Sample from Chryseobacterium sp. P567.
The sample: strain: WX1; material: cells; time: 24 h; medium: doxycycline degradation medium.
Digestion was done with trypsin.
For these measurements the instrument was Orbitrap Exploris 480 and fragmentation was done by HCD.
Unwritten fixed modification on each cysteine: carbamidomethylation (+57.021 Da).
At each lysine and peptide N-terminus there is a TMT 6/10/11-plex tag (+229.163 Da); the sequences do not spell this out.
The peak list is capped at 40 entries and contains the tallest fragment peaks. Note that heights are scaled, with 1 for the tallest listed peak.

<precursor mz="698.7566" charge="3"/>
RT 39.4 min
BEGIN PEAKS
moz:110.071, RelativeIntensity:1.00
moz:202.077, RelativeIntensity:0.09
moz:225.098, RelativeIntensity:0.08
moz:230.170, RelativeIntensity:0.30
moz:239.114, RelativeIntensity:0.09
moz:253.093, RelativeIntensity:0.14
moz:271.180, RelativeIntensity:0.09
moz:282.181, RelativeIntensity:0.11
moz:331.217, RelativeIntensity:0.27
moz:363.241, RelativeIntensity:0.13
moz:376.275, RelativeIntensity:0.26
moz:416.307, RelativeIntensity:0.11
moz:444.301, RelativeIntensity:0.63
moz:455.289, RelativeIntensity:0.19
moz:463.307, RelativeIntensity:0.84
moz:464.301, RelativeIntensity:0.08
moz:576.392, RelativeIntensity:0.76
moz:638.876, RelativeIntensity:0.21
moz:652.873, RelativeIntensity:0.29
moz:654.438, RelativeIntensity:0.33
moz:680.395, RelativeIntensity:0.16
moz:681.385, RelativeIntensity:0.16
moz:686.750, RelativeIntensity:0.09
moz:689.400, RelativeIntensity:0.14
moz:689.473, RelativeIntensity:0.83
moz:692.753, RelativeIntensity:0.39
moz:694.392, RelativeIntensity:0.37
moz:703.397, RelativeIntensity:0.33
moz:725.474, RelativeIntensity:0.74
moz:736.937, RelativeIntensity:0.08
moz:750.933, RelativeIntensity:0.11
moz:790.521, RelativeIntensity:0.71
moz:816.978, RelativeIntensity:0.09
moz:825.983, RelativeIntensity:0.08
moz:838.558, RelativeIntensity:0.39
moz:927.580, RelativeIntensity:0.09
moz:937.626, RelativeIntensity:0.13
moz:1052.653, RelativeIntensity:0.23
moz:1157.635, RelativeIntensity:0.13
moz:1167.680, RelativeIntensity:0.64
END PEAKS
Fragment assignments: {"376.275": "y1+ +K", "463.307": "y2+ +S", "576.392": "y3+ +I", "689.473": "y4+ +L", "790.521": "y5+ +T", "927.580": "y6+ +H", "1157.635": "y8+ +DD", "825.983": "y13++", "331.217": "b1+ +T", "444.301": "b2+ +I", "654.438": "b4+ +PI", "725.474": "b5+ +A", "838.558": "b6+ +I", "937.626": "b7+ +V", "1052.653": "b8+ +D", "1167.680": "b9+ +D", "652.873": "b10++ +H", "703.397": "b11++ +T", "455.289": "y6-H2O++", "816.978": "y13-H2O++", "694.392": "b11-H2O++", "750.933": "b12-H2O++", "416.307": "a2+", "692.753": "p-H2O+++", "225.098": "DH-CO internal", "239.114": "HT internal", "253.093": "DH internal", "282.181": "PIA internal", "110.071": "immonium H", "230.170": "tag ion"}
Best hit: TIPIAIVDDHTLISK (confidence 99%)
Elemental formula: C90[13C]8H166N20[15N]2O27
Theoretical neutral mass: 2093.2502 Da
Intensity explained: 90%
Bond coverage: 13 of 14
Source protein: Response regulator transcription factor (EU348_18610, A0A411DRS5)
Position in protein: 3-17
Observed mass: 2093.248 Da
Order taken from the database: P3-I4